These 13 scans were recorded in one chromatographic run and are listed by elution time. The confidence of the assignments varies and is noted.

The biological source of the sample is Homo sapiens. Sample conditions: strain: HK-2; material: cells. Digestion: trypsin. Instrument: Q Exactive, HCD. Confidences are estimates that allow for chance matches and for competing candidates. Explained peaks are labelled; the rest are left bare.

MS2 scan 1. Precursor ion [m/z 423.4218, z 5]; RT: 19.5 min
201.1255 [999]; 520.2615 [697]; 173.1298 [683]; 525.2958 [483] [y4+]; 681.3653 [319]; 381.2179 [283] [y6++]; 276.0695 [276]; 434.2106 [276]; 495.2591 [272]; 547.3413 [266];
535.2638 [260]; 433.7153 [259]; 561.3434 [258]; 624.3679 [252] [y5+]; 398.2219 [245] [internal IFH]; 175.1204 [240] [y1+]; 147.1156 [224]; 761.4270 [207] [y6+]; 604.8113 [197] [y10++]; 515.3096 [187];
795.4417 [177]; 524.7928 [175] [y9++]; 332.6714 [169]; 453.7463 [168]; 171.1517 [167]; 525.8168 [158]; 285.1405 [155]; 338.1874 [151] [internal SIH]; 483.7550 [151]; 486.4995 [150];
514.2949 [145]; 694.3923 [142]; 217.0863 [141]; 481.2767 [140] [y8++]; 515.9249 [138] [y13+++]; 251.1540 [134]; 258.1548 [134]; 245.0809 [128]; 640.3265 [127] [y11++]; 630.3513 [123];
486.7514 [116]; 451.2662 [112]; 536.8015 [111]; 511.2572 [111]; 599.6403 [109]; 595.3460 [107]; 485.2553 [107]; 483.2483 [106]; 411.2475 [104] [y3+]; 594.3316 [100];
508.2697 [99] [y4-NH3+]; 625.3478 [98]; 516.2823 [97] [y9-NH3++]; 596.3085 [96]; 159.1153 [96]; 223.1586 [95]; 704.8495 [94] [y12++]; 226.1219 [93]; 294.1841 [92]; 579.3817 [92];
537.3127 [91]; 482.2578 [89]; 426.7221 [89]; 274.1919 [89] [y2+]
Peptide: GIFHIHEAC[Carbamidomethyl]SSIHVNHVR
Estimated confidence: 0.99
Explained intensity: 25%; Backbone bonds with an ion: 12 of 17

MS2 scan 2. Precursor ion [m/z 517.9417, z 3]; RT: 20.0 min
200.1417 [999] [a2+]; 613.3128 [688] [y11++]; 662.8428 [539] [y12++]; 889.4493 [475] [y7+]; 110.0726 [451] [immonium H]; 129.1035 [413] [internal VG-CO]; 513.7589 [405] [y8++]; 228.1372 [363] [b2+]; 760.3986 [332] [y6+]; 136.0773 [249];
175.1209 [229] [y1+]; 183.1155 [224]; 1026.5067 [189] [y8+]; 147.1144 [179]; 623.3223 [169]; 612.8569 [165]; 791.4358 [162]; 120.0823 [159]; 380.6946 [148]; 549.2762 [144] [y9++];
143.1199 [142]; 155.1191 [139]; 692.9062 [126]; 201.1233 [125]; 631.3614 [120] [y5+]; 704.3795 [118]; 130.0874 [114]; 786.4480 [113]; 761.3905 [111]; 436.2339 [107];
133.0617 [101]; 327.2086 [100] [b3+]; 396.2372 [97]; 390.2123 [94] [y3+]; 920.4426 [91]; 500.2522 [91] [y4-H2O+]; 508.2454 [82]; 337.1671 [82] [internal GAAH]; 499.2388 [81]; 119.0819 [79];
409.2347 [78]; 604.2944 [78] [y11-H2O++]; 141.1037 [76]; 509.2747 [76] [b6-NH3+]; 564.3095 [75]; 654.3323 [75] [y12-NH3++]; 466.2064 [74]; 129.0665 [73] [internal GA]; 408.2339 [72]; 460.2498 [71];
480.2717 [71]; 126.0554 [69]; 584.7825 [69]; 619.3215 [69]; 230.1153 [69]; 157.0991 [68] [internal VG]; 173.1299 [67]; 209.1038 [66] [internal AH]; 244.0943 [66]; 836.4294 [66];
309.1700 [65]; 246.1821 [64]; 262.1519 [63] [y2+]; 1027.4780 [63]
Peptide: NLVGAAHEELQQSR
Estimated confidence: 0.99
Explained intensity: 59%; Backbone bonds with an ion: 10 of 13

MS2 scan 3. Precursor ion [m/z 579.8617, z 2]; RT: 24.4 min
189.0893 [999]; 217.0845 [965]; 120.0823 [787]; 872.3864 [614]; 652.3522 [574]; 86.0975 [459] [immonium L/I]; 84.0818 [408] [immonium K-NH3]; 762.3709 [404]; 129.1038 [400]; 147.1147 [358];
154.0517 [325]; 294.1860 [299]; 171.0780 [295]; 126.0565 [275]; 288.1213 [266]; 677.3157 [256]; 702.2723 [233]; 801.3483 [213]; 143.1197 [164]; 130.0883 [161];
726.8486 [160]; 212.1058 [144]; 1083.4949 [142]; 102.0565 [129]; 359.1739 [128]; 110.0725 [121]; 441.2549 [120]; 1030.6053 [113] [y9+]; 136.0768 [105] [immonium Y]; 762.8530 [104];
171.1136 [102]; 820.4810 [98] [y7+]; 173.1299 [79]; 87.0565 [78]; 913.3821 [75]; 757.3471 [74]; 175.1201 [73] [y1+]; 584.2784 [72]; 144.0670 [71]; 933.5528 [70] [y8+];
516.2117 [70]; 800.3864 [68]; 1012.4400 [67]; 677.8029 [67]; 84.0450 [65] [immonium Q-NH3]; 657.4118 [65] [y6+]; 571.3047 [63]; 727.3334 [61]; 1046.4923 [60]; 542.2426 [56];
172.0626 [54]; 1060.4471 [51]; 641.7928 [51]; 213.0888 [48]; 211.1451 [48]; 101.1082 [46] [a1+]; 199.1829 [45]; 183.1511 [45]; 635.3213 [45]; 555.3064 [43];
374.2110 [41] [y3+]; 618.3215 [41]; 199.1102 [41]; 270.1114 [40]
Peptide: KPLYVALAQR
Estimated confidence: 0.85
Next best: anything else (0.15)
Explained intensity: 13%; Backbone bonds with an ion: 6 of 9

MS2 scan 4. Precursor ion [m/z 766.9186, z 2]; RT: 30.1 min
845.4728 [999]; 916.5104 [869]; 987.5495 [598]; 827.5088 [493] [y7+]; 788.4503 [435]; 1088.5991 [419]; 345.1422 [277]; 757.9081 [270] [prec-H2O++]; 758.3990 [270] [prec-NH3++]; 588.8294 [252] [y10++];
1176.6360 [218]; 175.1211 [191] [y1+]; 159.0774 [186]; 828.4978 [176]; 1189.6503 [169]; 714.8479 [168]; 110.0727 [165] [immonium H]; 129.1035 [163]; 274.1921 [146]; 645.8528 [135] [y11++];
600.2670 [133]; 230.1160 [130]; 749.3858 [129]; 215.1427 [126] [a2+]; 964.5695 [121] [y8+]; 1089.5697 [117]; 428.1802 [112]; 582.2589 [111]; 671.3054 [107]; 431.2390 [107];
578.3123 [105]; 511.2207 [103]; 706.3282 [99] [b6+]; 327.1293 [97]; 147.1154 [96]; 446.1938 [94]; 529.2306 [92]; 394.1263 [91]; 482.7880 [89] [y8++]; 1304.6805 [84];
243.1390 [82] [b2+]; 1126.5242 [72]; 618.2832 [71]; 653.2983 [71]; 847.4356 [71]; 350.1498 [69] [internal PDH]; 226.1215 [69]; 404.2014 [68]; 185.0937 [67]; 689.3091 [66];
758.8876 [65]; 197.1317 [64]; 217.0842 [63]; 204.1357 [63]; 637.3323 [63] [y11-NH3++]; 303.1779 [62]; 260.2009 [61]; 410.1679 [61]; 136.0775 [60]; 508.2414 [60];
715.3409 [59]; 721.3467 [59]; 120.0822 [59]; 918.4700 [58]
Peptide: EINPDHPIVETLR
Estimated confidence: 0.85
Next best: anything else (0.15)
Explained intensity: 24%; Backbone bonds with an ion: 5 of 12

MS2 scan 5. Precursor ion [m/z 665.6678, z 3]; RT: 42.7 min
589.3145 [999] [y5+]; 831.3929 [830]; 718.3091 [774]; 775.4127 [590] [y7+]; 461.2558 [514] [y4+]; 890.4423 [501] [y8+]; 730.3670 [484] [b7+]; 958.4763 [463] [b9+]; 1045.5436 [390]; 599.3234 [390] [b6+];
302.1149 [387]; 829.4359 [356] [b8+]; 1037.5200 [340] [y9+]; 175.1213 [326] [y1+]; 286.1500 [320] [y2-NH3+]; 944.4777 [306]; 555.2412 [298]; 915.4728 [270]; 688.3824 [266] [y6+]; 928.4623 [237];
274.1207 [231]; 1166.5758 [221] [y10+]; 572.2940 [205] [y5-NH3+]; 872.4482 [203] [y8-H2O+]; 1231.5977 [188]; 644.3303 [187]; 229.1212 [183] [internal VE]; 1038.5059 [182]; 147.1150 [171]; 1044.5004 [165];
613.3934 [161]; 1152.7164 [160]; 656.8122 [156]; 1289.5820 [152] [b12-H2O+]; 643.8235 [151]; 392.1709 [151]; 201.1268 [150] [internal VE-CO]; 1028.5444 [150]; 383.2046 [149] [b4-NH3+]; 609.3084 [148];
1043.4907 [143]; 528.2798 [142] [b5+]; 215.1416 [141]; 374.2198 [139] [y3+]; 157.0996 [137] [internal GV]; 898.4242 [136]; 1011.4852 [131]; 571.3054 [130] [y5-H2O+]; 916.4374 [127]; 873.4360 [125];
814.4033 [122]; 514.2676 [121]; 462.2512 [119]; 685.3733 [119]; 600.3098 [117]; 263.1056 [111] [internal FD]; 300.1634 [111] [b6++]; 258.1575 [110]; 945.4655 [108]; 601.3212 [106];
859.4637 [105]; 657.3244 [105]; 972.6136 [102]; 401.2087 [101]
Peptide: KN[Deamidated]GVQAMVEFDSVQSAQR
Estimated confidence: 0.98
Explained intensity: 49%; Backbone bonds with an ion: 12 of 17

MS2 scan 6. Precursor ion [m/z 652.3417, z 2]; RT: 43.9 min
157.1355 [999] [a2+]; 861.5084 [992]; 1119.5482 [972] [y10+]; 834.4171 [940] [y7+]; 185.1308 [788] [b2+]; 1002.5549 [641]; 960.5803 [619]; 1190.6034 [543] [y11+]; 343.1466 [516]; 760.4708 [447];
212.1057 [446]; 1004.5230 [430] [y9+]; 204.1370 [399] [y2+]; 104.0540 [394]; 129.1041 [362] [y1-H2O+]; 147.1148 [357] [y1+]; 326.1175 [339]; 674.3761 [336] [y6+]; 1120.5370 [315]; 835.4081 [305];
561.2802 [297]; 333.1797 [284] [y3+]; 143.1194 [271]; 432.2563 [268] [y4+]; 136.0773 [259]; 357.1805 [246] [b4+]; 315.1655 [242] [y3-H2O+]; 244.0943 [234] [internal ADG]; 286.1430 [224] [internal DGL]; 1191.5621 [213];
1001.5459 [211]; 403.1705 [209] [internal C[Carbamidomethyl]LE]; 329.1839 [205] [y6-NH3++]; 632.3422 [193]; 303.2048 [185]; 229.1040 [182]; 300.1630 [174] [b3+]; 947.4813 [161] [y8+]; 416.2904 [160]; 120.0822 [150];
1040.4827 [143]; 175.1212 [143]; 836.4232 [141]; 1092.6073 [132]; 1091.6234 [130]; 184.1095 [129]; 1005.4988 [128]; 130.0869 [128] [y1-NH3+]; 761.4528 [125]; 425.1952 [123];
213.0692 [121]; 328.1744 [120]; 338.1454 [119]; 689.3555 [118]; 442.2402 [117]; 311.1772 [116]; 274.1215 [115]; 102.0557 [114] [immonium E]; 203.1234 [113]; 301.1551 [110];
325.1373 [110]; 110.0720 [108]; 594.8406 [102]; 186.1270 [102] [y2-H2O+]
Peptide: IADGLC[Carbamidomethyl]LEVEGK
Estimated confidence: 0.99
Explained intensity: 47%; Backbone bonds with an ion: 10 of 11

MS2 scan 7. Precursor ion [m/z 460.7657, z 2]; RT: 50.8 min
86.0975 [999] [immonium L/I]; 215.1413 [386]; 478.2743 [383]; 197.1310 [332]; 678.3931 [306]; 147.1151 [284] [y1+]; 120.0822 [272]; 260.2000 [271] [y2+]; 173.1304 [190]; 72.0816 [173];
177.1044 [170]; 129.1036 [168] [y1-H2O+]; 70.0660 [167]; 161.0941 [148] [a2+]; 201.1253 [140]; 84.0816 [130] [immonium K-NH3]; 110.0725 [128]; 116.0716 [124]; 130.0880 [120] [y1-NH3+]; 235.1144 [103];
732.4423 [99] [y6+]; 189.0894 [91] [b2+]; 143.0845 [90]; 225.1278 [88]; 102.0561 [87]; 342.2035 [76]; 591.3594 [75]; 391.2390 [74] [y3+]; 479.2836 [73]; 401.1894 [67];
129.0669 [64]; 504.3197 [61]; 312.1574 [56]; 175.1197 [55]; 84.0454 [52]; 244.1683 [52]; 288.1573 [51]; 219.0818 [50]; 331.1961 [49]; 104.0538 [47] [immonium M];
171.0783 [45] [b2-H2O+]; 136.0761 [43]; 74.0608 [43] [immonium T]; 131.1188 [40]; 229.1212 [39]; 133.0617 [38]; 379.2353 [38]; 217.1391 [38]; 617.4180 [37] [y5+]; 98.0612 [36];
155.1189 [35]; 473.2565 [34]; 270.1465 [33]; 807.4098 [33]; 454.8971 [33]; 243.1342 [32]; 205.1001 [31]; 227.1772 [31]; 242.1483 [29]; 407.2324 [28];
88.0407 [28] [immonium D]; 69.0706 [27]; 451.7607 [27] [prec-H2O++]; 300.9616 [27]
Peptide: STDLLMLK
Estimated confidence: 0.99
Explained intensity: 36%; Backbone bonds with an ion: 5 of 7

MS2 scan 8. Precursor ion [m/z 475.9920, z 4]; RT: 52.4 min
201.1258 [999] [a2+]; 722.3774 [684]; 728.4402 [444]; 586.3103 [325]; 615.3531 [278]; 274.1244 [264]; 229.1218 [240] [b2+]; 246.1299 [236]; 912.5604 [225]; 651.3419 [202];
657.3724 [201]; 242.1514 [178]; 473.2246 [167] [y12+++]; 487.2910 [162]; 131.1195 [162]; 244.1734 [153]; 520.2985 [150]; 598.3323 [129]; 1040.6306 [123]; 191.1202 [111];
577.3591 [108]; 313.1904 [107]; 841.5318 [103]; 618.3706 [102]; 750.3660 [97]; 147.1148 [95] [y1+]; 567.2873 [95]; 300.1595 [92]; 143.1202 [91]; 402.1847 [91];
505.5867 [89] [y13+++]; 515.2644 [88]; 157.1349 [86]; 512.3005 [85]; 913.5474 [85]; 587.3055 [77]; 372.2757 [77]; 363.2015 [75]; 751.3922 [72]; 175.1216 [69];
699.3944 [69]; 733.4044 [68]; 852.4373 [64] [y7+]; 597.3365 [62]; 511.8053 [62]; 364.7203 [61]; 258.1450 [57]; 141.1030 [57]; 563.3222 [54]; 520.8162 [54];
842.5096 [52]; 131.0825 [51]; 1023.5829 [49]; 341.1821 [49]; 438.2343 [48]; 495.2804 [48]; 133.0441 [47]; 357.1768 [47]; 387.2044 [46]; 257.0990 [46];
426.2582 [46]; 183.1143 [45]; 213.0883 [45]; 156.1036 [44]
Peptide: DISAPDVDVHGPDWHLK
Estimated confidence: 0.30
Next best: anything else (0.70)

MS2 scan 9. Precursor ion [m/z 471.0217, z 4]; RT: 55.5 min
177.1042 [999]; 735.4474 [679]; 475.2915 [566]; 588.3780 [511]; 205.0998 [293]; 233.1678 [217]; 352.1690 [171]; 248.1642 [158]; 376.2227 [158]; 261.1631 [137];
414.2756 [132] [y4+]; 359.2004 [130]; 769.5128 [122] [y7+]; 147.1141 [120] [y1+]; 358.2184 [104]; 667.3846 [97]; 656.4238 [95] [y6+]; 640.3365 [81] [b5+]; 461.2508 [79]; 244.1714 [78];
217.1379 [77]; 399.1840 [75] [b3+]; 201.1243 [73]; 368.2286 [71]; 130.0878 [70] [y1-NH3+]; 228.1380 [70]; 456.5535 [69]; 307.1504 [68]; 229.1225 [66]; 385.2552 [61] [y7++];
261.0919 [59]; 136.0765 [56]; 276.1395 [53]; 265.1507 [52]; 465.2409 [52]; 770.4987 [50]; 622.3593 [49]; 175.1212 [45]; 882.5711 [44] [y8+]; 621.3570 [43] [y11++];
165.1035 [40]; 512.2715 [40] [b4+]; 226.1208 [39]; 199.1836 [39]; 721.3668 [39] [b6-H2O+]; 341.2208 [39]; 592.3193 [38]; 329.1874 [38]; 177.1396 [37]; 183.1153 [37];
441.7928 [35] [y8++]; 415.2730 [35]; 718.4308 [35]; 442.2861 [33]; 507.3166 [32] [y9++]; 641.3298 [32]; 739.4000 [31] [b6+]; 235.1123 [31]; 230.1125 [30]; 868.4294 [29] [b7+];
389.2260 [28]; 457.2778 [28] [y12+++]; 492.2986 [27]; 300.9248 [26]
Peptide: FNHLQVEMILNKPGLK
Estimated confidence: 0.90
Explained intensity: 16%; Backbone bonds with an ion: 10 of 15

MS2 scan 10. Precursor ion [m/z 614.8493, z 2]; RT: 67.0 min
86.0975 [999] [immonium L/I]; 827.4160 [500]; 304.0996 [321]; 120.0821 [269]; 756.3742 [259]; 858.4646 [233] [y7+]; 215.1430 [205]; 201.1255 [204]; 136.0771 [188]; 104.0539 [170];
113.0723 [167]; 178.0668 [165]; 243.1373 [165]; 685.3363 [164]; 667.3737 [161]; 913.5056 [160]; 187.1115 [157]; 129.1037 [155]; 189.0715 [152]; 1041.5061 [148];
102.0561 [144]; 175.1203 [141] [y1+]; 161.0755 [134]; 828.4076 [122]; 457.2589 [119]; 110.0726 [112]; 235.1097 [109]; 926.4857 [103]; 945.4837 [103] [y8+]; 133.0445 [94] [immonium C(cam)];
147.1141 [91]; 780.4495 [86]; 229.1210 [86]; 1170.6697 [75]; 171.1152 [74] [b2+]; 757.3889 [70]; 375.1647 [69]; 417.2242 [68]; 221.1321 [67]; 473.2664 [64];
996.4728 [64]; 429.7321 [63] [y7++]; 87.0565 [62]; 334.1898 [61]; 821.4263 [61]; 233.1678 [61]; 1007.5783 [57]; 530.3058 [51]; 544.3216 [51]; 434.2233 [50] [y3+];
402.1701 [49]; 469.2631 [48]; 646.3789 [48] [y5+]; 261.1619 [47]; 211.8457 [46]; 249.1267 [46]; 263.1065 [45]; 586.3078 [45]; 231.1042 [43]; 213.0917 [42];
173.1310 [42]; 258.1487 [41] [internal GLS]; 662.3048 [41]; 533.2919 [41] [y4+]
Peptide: LGLSPDLVVC[Carbamidomethyl]R
Estimated confidence: 0.95
Explained intensity: 23%; Backbone bonds with an ion: 7 of 10

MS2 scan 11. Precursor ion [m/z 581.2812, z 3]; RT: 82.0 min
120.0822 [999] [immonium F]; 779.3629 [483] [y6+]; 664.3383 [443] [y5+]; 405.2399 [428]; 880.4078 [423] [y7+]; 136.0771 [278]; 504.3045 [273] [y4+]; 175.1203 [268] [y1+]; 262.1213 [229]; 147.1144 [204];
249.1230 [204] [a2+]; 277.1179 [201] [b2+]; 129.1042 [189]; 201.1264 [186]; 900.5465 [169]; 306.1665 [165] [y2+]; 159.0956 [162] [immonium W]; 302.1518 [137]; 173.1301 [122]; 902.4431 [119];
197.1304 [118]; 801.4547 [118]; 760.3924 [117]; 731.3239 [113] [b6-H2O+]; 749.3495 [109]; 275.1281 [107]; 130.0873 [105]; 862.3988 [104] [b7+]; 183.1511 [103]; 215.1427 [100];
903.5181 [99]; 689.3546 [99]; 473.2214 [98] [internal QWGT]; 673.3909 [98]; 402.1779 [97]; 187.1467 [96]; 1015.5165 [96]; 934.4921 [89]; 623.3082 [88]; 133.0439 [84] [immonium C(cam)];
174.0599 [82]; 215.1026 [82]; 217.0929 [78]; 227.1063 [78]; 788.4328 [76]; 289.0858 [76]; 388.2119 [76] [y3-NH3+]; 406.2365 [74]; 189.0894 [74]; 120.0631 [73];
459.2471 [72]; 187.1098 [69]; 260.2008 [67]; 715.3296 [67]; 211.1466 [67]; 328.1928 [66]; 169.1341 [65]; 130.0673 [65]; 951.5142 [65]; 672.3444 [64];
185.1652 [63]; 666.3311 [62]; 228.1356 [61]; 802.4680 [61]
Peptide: FEQWGTLTDC[Carbamidomethyl]VVMR
Estimated confidence: 0.90
Explained intensity: 44%; Backbone bonds with an ion: 7 of 13

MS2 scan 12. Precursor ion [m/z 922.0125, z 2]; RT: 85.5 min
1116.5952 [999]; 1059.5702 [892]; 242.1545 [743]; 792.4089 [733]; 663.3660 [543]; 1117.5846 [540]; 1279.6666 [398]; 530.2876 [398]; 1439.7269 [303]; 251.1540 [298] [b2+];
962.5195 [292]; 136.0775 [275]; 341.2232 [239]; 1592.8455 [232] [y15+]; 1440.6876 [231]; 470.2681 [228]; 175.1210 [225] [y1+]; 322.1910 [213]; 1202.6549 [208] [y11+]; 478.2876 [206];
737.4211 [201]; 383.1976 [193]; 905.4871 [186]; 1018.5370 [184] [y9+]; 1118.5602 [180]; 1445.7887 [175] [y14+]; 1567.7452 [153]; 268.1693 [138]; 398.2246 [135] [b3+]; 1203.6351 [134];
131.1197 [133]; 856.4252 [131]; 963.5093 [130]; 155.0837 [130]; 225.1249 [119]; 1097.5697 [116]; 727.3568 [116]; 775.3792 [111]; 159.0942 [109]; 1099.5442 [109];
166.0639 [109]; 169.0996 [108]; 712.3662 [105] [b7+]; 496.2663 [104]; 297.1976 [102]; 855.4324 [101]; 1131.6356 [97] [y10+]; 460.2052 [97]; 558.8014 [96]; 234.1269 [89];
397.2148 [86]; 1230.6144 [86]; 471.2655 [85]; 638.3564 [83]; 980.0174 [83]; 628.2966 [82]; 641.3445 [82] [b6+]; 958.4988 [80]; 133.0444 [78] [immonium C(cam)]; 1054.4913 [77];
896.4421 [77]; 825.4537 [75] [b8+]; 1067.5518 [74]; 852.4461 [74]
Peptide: IHFSGVALGEAC[Carbamidomethyl]TIVLR
Estimated confidence: 0.80
Next best: anything else (0.20)

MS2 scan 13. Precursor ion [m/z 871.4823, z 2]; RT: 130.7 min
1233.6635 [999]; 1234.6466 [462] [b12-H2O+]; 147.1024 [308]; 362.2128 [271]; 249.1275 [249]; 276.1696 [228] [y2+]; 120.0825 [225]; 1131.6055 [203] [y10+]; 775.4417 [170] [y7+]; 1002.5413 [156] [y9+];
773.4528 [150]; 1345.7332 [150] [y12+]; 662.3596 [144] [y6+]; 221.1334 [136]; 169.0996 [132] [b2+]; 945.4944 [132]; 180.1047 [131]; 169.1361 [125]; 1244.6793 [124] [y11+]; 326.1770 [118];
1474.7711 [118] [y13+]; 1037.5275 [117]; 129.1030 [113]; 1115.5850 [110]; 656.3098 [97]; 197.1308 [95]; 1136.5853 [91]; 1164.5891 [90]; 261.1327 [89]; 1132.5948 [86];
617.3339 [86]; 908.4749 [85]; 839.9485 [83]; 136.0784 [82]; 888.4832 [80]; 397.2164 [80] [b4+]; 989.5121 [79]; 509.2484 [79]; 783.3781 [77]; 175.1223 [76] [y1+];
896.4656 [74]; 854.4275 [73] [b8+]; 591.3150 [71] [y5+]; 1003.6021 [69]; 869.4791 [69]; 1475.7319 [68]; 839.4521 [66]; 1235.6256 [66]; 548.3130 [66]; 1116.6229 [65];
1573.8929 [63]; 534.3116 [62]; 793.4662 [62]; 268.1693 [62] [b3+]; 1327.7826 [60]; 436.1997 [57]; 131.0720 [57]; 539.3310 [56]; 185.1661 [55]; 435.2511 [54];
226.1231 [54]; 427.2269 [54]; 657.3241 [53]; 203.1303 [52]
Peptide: APVETLENIIATVDTR
Estimated confidence: 0.99
Explained intensity: 28%; Backbone bonds with an ion: 12 of 15